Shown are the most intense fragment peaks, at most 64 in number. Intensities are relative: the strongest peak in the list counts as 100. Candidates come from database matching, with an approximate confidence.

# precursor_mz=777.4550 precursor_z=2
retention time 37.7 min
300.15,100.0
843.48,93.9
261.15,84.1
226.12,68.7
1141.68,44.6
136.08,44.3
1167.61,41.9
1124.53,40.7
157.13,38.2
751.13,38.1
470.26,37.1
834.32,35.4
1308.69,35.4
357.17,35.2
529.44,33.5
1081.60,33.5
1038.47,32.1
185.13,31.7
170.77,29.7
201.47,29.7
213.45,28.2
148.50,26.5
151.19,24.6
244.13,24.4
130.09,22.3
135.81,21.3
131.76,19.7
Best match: AIDLGLKPC(pam)VVINK
P(correct): 70%
Observed mass: 1552.895 Da
Peak assignments:
130.09	y1-NH3
157.13	a2
185.13	b2
244.13	y2-NH3
261.15	y2
300.15	b3
470.26	b5
843.48	y7
1081.60	b10
1141.68	y10

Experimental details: The analysed material came from Flavobacterium johnsoniae UW101. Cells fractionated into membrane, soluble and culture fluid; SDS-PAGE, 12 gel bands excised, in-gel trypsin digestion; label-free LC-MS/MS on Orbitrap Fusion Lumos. Sample conditions: strain: UW101; extract: SDS-PAGE gel bands, trypsin digest. Proteins were cut into peptides with trypsin. Instrument: Orbitrap Fusion Lumos.